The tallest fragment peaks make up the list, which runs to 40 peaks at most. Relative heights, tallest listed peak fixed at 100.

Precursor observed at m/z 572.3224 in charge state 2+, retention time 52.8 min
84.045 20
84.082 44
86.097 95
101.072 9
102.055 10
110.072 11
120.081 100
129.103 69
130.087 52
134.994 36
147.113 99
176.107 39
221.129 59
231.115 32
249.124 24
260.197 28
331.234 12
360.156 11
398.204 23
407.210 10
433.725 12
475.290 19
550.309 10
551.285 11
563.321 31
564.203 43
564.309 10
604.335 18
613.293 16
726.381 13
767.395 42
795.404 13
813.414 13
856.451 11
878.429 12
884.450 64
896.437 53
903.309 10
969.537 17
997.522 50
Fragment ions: 84.045 imm. E-H2O; 84.082 imm. K-NH3; 86.097 imm. L/I; 102.055 imm. E; 129.103 y1-H2O; 130.087 y1-NH3; 147.113 y1; 260.197 y2; 331.234 y3; 398.204 b7-H2O++; 407.210 b7++; 433.725 b8-H2O++; 563.321 precursor-H2O++; 613.293 b5; 726.381 b6; 795.404 b7-H2O; 813.414 b7; 856.451 a8; 884.450 b8; 969.537 y9-H2O; 997.522 b9
Peptide: RTPEELSAIK, almost certain
Monoisotopic mass: 1142.6295 Da
Matched intensity: 56%
Protein: Annexin A5 (Anxa5, P48036)
Organism: Mus musculus
Precursor neutral mass: 1142.630 Da
Specificity: one end was not made by the enzyme
Residues the ladder does not order: R1-E5

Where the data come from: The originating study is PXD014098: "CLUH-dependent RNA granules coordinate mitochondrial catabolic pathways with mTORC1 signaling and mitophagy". Organism of origin: Mus musculus. The sample: material: primary hepatocytes; genotype: liver-specific Cluh knockout. The protein sample was treated with trypsin for digestion. Recorded with HCD fragmentation (instrument: Q Exactive).